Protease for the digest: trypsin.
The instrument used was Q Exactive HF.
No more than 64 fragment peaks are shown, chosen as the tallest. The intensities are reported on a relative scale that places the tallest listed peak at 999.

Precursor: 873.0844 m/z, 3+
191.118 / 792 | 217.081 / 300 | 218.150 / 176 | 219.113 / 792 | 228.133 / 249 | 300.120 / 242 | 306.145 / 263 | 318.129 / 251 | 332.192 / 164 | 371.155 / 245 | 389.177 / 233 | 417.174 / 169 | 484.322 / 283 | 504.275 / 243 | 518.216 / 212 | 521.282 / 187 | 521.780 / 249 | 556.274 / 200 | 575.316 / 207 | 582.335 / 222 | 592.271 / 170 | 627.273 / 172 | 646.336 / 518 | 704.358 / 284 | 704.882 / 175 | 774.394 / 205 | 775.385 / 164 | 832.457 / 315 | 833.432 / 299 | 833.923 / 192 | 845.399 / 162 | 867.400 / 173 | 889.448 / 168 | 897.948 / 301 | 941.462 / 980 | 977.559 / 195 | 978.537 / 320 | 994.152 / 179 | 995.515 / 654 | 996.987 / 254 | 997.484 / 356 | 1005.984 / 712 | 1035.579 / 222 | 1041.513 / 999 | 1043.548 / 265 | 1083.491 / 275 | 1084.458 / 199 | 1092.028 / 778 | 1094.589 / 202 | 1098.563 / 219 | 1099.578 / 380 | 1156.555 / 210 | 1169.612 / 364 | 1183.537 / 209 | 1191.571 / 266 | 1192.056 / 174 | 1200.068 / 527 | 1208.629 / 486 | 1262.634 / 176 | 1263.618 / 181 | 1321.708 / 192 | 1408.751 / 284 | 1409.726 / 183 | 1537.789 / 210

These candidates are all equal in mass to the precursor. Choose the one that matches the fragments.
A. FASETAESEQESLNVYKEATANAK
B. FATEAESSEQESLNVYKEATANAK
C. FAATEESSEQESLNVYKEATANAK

Which one? A, FASETAESEQESLNVYKEATANAK.

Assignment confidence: 99%
Fragment annotation:
191.118 → a2
217.081 → internal SE
218.150 → y2
219.113 → b2
228.133 → internal LN
300.120 → internal SET-H2O
306.145 → b3
318.129 → internal SET
332.192 → y3
417.174 → b4-H2O
504.275 → y5
518.216 → b5-H2O
575.316 → y6
704.358 → y7
704.882 → y13(2+)
832.457 → y8
833.432 → y15(2+)
867.400 → parent-NH3(3+)
889.448 → y16-NH3(2+)
897.948 → y16(2+)
941.462 → y17(2+)
995.515 → y9
996.987 → y18-H2O(2+)
997.484 → y18-NH3(2+)
1005.984 → y18(2+)
1041.513 → y19(2+)
1092.028 → y20(2+)
1094.589 → y10
1156.555 → y21(2+)
1191.571 → y22-NH3(2+)
1200.068 → y22(2+)
1208.629 → y11
1321.708 → y12
1408.751 → y13
1537.789 → y14